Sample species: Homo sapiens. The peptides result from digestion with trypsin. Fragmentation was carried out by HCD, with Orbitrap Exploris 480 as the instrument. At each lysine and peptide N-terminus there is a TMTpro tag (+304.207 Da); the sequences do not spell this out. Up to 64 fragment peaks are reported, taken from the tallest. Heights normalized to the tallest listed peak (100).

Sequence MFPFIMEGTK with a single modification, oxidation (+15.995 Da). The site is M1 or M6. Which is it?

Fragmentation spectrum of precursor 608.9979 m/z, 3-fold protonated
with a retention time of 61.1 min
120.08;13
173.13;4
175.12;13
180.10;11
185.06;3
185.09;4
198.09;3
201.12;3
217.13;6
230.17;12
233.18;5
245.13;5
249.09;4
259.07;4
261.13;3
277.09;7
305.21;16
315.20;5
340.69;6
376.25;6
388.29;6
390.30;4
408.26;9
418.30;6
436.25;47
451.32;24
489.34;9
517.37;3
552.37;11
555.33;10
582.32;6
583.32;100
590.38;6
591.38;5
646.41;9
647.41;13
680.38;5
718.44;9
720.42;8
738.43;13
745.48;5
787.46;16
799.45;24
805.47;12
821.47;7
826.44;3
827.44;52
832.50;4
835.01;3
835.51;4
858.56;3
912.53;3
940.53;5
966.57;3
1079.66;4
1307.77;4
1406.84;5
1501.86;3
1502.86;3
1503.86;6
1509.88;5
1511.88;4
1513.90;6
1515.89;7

The modification is on M6: MFPFIM(ox)EGTK. Judged by b1 at 436.25, b2 at 583.32 and b4 at 827.44, the fit is to M6 and not to M1.

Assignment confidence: secure
Fragment ions: {"imm F": 120.08, "internal FP-CO": 217.13, "internal FP": 245.13, "internal M(ox)E-CO": 249.09, "internal M(ox)E-H2O": 259.07, "internal IM(ox)": 261.13, "internal M(ox)E": 277.09, "tag ion": 305.21, "a1": 408.26, "b1": 436.25, "y1": 451.32, "y2": 552.37, "a2": 555.33, "b2": 583.32, "y3-H2O": 591.38, "b3": 680.38, "y4-H2O": 720.42, "y4": 738.43, "a4": 799.45, "y5-CH4SO": 821.47, "b4": 827.44, "a5": 912.53, "b5": 940.53}